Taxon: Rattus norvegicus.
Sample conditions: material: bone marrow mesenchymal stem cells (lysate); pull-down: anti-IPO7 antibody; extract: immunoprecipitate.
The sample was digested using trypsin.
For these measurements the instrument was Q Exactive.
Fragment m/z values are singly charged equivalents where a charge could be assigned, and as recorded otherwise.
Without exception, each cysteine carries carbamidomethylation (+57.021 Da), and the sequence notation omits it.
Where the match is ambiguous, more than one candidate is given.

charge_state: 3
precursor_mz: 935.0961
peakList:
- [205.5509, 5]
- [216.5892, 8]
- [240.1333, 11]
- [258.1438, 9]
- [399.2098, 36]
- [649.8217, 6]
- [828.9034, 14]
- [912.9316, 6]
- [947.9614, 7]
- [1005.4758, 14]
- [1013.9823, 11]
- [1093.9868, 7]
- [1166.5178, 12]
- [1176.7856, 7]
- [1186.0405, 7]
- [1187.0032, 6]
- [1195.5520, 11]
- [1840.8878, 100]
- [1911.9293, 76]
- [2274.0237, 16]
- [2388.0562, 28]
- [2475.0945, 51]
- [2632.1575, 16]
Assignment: VASASGGSCDAPSPFNHRPGSHLDSHR (90%)
Molecular formula: C115H175N41O40S; Error: +0.9 ppm; Backbone bonds with an ion: 12 of 26; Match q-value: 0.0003; Order not shown by the fragments: V1-S3, P12-S13, P14-N16, H17-R18, P19-D24, S25-R27
Peak identities:
- 399.2098: y3
- 1005.4758: y9
- 649.8217: y11++
- 828.9034: y14++
- 1840.8878: y16
- 1911.9293: y17
- 1013.9823: y18++
- 1093.9868: y19++
- 2274.0237: y20
- 2388.0562: y22
- 2475.0945: y23
- 258.1438: b3
- 947.9614: y17-NH3++
- 240.1333: b3-H2O